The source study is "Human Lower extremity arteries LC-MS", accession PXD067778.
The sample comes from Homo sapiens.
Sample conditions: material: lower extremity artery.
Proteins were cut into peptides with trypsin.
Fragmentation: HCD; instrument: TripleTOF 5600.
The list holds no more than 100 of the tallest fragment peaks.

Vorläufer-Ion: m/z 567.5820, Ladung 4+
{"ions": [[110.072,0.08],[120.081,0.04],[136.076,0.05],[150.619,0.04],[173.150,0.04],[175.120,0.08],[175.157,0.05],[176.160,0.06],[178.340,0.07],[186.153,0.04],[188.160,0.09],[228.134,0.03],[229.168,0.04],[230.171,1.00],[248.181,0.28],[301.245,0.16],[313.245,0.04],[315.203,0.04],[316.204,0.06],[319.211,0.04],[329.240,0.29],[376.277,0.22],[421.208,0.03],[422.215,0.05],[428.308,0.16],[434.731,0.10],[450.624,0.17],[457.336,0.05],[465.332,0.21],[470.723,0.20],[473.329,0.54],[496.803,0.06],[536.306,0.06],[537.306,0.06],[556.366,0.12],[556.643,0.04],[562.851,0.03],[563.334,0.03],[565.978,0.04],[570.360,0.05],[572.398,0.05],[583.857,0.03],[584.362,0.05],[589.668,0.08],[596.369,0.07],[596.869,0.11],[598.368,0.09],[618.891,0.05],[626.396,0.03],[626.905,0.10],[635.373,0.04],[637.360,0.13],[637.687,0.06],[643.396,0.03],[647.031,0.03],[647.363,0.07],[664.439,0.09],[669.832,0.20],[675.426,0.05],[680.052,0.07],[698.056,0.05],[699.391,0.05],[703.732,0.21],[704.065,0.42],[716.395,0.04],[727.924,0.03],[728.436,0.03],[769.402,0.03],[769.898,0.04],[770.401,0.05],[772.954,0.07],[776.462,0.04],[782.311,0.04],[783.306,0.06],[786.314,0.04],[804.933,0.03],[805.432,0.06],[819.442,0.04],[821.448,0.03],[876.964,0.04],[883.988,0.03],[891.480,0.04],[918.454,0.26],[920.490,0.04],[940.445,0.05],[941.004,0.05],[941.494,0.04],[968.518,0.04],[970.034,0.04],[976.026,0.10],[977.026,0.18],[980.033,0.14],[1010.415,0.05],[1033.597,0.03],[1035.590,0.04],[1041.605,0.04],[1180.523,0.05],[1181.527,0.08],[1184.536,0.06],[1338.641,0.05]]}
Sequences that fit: unknown